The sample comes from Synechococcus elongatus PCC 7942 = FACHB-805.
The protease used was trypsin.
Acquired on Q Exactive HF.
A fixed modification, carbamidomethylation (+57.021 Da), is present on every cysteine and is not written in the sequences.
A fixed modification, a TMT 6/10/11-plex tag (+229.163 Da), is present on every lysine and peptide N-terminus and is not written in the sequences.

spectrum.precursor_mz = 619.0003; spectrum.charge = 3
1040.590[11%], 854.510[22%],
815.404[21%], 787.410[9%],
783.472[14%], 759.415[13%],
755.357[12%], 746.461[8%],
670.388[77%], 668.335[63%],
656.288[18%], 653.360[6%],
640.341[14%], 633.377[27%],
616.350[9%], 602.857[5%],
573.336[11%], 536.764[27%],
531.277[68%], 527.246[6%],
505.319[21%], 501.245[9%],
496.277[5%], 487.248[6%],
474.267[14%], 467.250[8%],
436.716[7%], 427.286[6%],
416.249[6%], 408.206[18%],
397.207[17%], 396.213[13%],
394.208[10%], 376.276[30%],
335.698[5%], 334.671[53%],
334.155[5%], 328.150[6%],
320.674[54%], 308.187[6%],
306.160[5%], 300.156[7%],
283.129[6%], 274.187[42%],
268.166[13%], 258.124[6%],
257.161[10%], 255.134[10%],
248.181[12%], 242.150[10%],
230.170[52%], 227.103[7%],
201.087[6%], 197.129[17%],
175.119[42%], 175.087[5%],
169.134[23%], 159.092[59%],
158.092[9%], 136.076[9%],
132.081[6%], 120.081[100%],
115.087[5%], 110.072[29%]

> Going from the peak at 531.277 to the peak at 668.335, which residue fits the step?
The gap amounts to 137.058; the matching residue is histidine (H) at residue mass 137.059.

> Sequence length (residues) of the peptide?
Peptide length = 13 residues.

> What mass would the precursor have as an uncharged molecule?
The m/z less the proton mass (1.00728), all multiplied by 3, is 1853.979 Da.

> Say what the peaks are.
{"imm. F": 120.081, "y6+": 670.388, "b2+": 531.277, "b3+": 668.335, "imm. W": 159.092, "b3++": 334.671, "whole tag": 230.170, "y1+": 175.119, "y2+": 274.187, "imm. H": 110.072, "b6++": 536.764, "int(PV-CO)": 169.134, "y8+": 854.510, "b4+": 815.404, "b4++": 408.206, "int(PVAE)": 397.207, "int(PV)": 197.129, "a3+": 640.341, "y4+": 474.267, "y7+": 783.472, "int(PVA)": 268.166, "y9+": 1040.590, "y5+": 573.336, "y2-NH3+": 257.161, "y1-NH3+": 158.092, "b5++": 501.245, "a4+": 787.410, "int(VAE)": 300.156, "b1+": 416.249, "y6-NH3+": 653.360, "int(WA)": 258.124, "int(AE)": 201.087, "y6++": 335.698, "int(FW)": 334.155, "int(PVAEV)": 496.277, "int(FW-CO)": 306.160}

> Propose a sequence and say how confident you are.
WDHFWALPVAEVR - 99%

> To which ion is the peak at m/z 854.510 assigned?
At m/z 854.510 the ion is y8+, which denotes the last 8 residues (ALPVAEVR), charge 1+.